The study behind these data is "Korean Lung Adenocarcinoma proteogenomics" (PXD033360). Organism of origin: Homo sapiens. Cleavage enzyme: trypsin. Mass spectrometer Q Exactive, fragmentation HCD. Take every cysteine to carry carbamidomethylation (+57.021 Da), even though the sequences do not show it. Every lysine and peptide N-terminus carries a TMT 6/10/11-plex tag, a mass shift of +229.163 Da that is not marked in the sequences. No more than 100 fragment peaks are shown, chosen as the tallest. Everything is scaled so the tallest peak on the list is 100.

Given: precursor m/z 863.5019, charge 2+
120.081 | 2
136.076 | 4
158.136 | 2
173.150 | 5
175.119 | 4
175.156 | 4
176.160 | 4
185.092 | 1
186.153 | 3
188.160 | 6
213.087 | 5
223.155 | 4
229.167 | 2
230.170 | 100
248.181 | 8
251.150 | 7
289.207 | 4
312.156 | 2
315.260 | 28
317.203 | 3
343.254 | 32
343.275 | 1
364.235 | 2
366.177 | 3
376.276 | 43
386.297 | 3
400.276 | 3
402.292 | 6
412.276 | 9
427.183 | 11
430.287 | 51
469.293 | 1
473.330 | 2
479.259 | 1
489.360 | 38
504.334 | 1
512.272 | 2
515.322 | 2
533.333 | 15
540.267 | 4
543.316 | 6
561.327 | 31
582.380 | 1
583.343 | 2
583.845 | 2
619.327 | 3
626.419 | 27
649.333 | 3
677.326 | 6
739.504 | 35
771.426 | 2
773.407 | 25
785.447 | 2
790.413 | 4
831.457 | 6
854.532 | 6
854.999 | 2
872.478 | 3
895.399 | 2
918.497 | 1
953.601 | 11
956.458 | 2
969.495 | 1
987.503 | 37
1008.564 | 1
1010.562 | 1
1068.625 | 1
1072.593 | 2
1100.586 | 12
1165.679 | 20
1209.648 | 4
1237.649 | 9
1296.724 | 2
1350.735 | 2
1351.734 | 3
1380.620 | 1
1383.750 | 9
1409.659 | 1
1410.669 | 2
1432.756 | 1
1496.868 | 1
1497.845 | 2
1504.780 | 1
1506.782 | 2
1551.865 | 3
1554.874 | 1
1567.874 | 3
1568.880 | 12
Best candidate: ISMPDVDLHLK
Confidence: confident, 99%
Error: -0.5 ppm | Share of listed intensity explained: 83% | Backbone bonds with an ion: 10 of 10 | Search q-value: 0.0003 | Protein match: Neuroblast differentiation-associated protein AHNAK (AHNAK, Q09666) | Precursor neutral mass: 1724.989 Da | Order not shown by the fragments: none
Fragment annotation: tag ion (230.170) | b2 (430.287) | y1 (376.276) | y2 (489.360) | b7 (987.503) | y4 (739.504) | b1 (343.254) | b3 (561.327) | a1 (315.260) | y3 (626.419) | b5 (773.407) | y8 (1165.679) | a3 (533.333) | b8 (1100.586) | internal PDVD (427.183) | y6 (953.601) | y10 (1383.750) | b9 (1237.649) | b2-H2O (412.276) | internal LH (251.150) | b3-H2O (543.316) | y5 (854.532) | internal PDVDLH (677.326) | a2 (402.292) | internal PD (213.087) | internal PDVDL (540.267) | internal LH-CO (223.155) | a9 (1209.648) | b6 (872.478) | b9++ (619.327) | b10 13C (1351.734) | internal DLH (366.177) | b10 (1350.735) | internal LHL (364.235) | internal PDV (312.156) | y9 (1296.724) | a8 (1072.593) | y8++ 13C (583.845) | y8++ (583.343) | y7 (1068.625) | internal DLHL (479.259) | internal PD-CO (185.092) | b7-H2O (969.495)